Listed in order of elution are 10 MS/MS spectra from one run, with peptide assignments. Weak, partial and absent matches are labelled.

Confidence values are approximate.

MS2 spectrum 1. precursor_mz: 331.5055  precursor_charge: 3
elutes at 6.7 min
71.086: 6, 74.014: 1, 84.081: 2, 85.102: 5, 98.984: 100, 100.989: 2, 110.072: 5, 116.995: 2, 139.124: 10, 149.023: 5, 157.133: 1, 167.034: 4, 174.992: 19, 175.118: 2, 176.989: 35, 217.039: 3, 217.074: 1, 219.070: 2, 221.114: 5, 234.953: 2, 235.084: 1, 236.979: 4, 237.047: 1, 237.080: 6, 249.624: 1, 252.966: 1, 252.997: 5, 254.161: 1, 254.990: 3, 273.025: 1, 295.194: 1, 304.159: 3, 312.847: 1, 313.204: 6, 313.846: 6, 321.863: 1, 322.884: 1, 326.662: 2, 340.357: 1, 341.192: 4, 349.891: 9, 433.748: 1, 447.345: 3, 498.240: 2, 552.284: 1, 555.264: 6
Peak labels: {"175.118": "y1 +R", "304.159": "y2 +E", "221.114": "y3^2 +H", "498.240": "y4 +G", "249.624": "y4^2", "555.264": "y5 +G", "326.662": "y6^2 +P", "254.161": "b2 +RP", "341.192": "b3 +S", "552.284": "b6 +PGG", "110.072": "imm. H"}
Best candidate: RPSPGGHER, probability 0.90

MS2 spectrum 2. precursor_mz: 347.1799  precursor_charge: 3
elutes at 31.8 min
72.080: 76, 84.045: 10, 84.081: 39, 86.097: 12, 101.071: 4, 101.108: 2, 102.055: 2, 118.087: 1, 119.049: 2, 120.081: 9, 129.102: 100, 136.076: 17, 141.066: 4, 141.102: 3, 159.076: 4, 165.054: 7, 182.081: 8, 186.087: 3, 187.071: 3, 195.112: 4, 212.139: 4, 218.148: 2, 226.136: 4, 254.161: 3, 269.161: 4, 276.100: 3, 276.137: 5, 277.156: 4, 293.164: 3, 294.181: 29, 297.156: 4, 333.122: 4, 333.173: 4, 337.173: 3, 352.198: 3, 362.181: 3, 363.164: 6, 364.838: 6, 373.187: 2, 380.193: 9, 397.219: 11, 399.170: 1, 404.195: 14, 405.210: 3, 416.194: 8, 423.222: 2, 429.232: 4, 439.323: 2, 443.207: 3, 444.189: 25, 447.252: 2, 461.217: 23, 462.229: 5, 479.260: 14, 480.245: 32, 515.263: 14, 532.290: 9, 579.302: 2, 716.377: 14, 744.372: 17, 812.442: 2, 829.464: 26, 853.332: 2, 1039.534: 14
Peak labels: {"294.181": "y2 +KF", "423.222": "y3 +E", "480.245": "y4 +G", "276.137": "b2 +KM(ox)", "404.195": "b3 +Q", "461.217": "b4 +G", "277.156": "y2-17", "405.210": "y3-18", "462.229": "y4-18", "212.139": "b2-64", "397.219": "b4-64", "443.207": "b4-18", "444.189": "b4-17", "101.108": "a1", "333.122": "M(ox)QG internal", "72.080": "imm. V", "84.045": "imm. E-18", "84.081": "imm. K-17", "101.071": "imm. Q", "102.055": "imm. E", "120.081": "imm. F"}
Best candidate: KM(ox)QGVGEKF, probability 0.99

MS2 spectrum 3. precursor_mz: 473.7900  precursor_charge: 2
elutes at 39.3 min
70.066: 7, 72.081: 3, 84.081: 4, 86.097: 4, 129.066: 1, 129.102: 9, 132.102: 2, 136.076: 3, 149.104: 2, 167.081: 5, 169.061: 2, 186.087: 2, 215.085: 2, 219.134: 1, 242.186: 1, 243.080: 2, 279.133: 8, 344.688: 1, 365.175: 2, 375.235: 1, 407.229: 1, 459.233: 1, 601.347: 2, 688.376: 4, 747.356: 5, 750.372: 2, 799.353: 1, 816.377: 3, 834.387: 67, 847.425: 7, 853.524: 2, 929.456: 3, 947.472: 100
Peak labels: {"279.133": "y2 +PY", "407.229": "y3 +K", "186.087": "b2 +GQ", "169.061": "b2-17", "70.066": "imm. P", "84.081": "imm. K-17", "86.097": "imm. L/I", "136.076": "imm. Y"}
Best candidate: GQKIIKPY, probability 0.40; or KLRRSSSL, probability 0.05; or another sequence or form, probability 0.55
Another sequence also explains some of the peaks.

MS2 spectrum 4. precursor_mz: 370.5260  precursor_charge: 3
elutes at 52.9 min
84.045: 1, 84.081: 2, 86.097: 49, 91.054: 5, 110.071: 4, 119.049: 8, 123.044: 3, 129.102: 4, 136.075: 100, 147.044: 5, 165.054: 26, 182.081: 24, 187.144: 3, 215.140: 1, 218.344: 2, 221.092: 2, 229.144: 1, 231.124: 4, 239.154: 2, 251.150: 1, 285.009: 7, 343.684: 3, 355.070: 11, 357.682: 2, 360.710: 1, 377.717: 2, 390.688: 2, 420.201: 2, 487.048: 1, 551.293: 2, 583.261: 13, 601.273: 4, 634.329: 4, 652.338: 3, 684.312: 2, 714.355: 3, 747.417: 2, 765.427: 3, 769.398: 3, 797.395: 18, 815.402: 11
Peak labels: {"182.081": "y1 +Y", "221.092": "b2 +YG", "601.273": "b5 +DKH", "714.355": "b6 +I", "357.682": "b6^2", "815.402": "b7 +T", "583.261": "b5-18", "797.395": "b7-18", "187.144": "IT-28 internal", "215.140": "IT internal", "251.150": "HI internal", "84.081": "imm. K-17", "86.097": "imm. L/I", "110.071": "imm. H", "136.075": "imm. Y"}
Best candidate: YGDKHITLY, probability 0.99

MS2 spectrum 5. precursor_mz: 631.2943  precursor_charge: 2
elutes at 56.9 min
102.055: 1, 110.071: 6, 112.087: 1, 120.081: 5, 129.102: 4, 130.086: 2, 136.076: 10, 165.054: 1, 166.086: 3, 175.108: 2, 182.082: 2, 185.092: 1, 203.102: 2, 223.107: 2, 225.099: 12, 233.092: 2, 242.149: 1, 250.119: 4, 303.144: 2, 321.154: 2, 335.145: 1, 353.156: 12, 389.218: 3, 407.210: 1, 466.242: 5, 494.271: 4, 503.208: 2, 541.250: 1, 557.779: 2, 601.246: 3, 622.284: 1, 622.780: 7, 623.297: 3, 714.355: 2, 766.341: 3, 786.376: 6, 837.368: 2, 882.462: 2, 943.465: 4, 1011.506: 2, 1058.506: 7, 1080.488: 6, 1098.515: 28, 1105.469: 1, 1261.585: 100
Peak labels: {"182.082": "y1 +Y", "714.355": "y6", "1105.469": "y9 +MME", "766.341": "b6", "837.368": "b7 +A", "1080.488": "b9 +SR", "321.154": "y2-17", "407.210": "y3-18", "601.246": "b5-18", "622.284": "p-18^2", "622.780": "p-17^2", "102.055": "imm. E", "112.087": "imm. R-17", "120.081": "imm. F", "136.076": "imm. Y"}
Best candidate: RMMEAFASRY, probability 0.99

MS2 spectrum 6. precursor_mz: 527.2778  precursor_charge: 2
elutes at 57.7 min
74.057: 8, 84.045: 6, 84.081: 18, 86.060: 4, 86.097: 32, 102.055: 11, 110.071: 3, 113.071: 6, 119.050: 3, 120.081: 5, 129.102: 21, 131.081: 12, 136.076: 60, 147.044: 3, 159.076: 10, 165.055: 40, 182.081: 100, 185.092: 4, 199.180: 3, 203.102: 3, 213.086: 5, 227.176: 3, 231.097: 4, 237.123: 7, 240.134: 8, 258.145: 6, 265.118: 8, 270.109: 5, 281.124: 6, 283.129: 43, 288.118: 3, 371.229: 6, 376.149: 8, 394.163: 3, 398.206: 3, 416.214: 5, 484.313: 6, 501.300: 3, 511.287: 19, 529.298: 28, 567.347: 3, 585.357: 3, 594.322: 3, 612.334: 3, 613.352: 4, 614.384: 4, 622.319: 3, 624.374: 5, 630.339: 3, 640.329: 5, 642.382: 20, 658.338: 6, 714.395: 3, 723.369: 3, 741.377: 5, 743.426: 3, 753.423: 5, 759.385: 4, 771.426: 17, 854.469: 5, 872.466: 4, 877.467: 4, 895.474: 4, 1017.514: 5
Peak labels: {"182.081": "y1 +Y", "283.129": "y2 +T", "895.474": "y7", "159.076": "b2 +GT", "288.118": "b3 +E", "416.214": "b4 +K", "529.298": "b5 +L", "642.382": "b6 +I", "771.426": "b7 +E", "872.466": "b8 +T", "265.118": "y2-18", "394.163": "y3-18", "877.467": "y7-18", "270.109": "b3-18", "398.206": "b4-18", "511.287": "b5-18", "624.374": "b6-18", "854.469": "b8-18", "131.081": "a2", "501.300": "a5", "614.384": "a6", "743.426": "a7", "199.180": "LI-28 internal", "203.102": "TE-28 internal", "213.086": "TE-18 internal", "227.176": "LI internal", "231.097": "TE internal", "240.134": "EK-18 internal", "258.145": "EK internal", "371.229": "EKL internal", "484.313": "EKLI internal", "84.045": "imm. E-18", "84.081": "imm. K-17", "86.097": "imm. L/I", "102.055": "imm. E", "136.076": "imm. Y"}
Best candidate: GTEKLIETY, probability 0.99

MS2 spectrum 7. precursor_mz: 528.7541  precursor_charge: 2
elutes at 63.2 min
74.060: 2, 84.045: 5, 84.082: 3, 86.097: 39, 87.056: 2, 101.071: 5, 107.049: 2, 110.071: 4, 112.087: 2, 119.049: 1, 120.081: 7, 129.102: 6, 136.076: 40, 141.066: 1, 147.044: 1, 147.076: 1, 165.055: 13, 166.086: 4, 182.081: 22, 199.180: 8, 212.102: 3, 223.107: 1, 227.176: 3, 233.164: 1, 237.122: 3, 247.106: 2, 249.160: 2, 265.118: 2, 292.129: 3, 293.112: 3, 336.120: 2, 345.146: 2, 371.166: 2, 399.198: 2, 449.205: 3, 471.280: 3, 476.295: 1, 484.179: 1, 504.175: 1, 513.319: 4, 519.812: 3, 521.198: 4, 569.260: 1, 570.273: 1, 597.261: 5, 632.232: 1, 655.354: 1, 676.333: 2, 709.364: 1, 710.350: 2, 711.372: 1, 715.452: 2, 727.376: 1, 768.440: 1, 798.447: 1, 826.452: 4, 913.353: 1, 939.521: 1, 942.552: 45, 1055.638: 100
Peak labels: {"182.081": "y1 +Y", "227.176": "b2 +II", "676.333": "b6", "292.129": "y2-18", "293.112": "y2-17", "199.180": "a2", "336.120": "DGY internal", "449.205": "IDGY internal", "84.045": "imm. Q-17", "86.097": "imm. L/I", "87.056": "imm. N", "101.071": "imm. Q", "136.076": "imm. Y"}
Best candidate: IIDGYNAQY, probability 0.90

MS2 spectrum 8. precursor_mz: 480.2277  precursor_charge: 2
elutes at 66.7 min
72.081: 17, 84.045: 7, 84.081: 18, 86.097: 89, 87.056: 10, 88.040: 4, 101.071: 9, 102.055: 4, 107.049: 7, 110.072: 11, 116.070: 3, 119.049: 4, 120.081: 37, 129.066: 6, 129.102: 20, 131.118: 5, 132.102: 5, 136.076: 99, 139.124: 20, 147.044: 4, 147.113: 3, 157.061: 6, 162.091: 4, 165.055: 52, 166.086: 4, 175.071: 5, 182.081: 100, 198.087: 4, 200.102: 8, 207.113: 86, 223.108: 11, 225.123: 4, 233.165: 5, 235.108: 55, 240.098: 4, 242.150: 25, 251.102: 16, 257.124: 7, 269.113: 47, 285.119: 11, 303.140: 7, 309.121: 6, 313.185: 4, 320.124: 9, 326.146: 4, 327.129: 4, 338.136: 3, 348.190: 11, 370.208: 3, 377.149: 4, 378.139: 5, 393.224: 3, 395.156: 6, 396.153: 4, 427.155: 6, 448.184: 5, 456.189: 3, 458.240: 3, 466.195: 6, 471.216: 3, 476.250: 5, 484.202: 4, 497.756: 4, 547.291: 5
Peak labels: {"182.081": "y1 +Y", "269.113": "y2 +S", "484.202": "y5 +AGS", "235.108": "b2 +SF", "348.190": "b3 +I", "476.250": "b4 +Q", "547.291": "b5 +A", "251.102": "y2-18", "338.136": "y3-18", "395.156": "y4-18", "466.195": "y5-18", "458.240": "b4-18", "207.113": "a2", "471.216": "p-18^2", "129.066": "AG internal", "157.061": "SS-18 internal", "175.071": "SS internal", "200.102": "QA internal", "242.150": "IQ internal", "257.124": "QAG internal", "313.185": "IQA internal", "370.208": "IQAG internal", "84.045": "imm. Q-17", "86.097": "imm. L/I", "101.071": "imm. Q", "120.081": "imm. F", "136.076": "imm. Y"}
Best candidate: SFIQAGSSY, probability 0.99

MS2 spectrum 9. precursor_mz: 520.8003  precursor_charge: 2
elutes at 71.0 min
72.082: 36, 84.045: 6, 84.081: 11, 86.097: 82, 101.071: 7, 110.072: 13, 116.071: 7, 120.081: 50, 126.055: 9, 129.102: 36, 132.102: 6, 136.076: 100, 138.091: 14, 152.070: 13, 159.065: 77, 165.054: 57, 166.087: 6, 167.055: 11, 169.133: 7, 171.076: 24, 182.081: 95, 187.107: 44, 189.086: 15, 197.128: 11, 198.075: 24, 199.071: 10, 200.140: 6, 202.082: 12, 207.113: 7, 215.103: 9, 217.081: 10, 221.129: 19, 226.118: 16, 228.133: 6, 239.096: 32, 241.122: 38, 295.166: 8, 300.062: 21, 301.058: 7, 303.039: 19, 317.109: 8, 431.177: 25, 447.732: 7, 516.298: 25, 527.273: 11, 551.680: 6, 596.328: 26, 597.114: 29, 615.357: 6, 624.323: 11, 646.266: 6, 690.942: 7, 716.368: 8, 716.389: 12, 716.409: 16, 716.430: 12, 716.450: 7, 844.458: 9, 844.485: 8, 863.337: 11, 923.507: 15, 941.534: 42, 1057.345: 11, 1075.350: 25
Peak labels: {"132.102": "y1 +L", "516.298": "y4 +PMR", "615.357": "y5 +V", "716.409": "y6 +T", "844.458": "y7 +Q", "941.534": "y8 +P", "197.128": "b2 +VP", "923.507": "y8-18", "169.133": "a2", "72.082": "imm. V", "84.045": "imm. Q-17", "86.097": "imm. L/I", "101.071": "imm. Q"}
Best candidate: VPQTVPMRL, probability 0.99

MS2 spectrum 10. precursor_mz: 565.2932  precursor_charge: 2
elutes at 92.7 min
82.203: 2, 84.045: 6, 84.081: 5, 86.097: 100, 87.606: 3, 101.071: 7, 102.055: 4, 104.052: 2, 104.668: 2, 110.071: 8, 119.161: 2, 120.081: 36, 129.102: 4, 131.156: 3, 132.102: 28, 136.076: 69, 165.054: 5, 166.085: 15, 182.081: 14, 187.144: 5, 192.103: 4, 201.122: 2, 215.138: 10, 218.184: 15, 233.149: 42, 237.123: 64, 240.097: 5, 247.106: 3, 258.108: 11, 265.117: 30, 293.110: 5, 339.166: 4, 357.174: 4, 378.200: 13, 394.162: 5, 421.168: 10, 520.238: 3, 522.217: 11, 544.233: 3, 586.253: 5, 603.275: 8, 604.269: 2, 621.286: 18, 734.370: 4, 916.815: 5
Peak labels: {"132.102": "y1 +L", "233.149": "y2 +T", "265.117": "b2 +TY", "394.162": "b3 +E", "522.217": "b4 +Q", "621.286": "b5 +V", "734.370": "b6 +I", "215.138": "y2-18", "378.200": "y3-18", "247.106": "b2-18", "603.275": "b5-18", "237.123": "a2", "240.097": "EQ-18 internal", "258.108": "EQ internal", "293.110": "YE internal", "339.166": "EQV-18 internal", "357.174": "EQV internal", "421.168": "YEQ internal", "520.238": "YEQV internal", "84.045": "imm. E-18", "86.097": "imm. L/I", "101.071": "imm. Q", "102.055": "imm. E", "136.076": "imm. Y"}
Best candidate: TYEQVIYTL, probability 0.99

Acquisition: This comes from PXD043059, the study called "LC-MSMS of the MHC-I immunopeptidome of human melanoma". This one is from Homo sapiens. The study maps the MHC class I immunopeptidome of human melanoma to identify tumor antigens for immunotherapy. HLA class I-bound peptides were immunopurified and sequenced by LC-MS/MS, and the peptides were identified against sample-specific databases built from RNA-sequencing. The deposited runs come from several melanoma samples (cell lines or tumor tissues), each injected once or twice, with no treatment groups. Sample details: extract: MHC class I immunoprecipitated peptides. Protease treatment was omitted before the peptides were measured. Note that the instrument was orbitrap.